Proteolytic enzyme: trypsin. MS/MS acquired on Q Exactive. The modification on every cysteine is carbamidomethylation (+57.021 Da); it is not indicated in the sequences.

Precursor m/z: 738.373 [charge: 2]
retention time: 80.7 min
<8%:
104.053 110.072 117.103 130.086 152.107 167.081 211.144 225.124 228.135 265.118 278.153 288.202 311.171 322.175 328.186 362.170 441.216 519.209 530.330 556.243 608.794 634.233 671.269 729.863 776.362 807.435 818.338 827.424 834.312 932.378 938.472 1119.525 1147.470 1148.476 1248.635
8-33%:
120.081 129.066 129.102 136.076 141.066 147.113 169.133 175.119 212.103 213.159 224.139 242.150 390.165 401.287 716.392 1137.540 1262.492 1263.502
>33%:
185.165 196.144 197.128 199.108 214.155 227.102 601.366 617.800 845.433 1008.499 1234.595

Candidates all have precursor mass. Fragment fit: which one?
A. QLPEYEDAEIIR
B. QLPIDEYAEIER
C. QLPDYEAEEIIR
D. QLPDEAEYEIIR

A

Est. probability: 99%
Annotated peaks:
m/z 175.119: y1
m/z 288.202: y2
m/z 401.287: y3
m/z 530.330: y4
m/z 601.366: y5
m/z 716.392: y6
m/z 845.433: y7
m/z 1008.499: y8
m/z 1137.540: y9
m/z 1234.595: y10
m/z 617.800: y10^2+
m/z 242.150: b2
m/z 827.424: y7-18
m/z 1119.525: y9-18
m/z 608.794: y10-18^2+
m/z 224.139: b2-18
m/z 225.124: b2-17
m/z 322.175: b3-17
m/z 214.155: a2
m/z 729.863: precursor-17^2+
m/z 199.108: int(PE-28)
m/z 211.144: int(LP)
m/z 227.102: int(PE)
m/z 390.165: int(PEY)
m/z 519.209: int(PEYE)
m/z 634.233: int(PEYED)
m/z 136.076: imm(Y)